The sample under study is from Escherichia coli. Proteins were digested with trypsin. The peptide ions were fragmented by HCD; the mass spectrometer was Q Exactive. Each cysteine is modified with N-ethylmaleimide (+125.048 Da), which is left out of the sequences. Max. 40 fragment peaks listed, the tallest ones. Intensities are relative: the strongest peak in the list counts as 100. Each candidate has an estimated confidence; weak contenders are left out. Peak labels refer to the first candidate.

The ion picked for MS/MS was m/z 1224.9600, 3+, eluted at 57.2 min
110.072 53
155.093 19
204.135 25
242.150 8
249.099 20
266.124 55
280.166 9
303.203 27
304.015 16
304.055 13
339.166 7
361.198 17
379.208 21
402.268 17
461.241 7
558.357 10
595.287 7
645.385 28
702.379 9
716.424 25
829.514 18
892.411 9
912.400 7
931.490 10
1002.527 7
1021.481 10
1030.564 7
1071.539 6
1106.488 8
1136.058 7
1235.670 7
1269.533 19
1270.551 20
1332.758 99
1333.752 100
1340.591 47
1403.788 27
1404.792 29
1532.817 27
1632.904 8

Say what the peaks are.
  110.07 imm H
  204.14 y2
  242.15 QI internal
  249.10 b2-NH3
  266.12 b2
  303.20 y3
  361.20 b3-H2O
  379.21 b3
  402.27 y4
  461.24 PVTY internal
  558.36 y6
  595.29 b5
  645.39 y7
  702.38 PVTYIQ internal
  716.42 y8
  829.51 y9
  892.41 b16-NH3++
  912.40 b8
  1021.48 b18++
  1106.49 b10
  1269.53 b11
  1332.76 y14
  1333.75 y14 isotope
  1340.59 b12
  1403.79 y15
  1404.79 y15 isotope
  1532.82 y16

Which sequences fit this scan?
{"HQITDTTN(+0.98)GHYAPVTYIQVEAPTGTFIASGVVVGK": "95%"}

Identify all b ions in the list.
b2, b3, b5, b8, b10, b11, b12 and b18.

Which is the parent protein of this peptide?
Glutamyl endopeptidase (sspA, P0C1U8, Staphylococcus aureus), residues 77 to 111.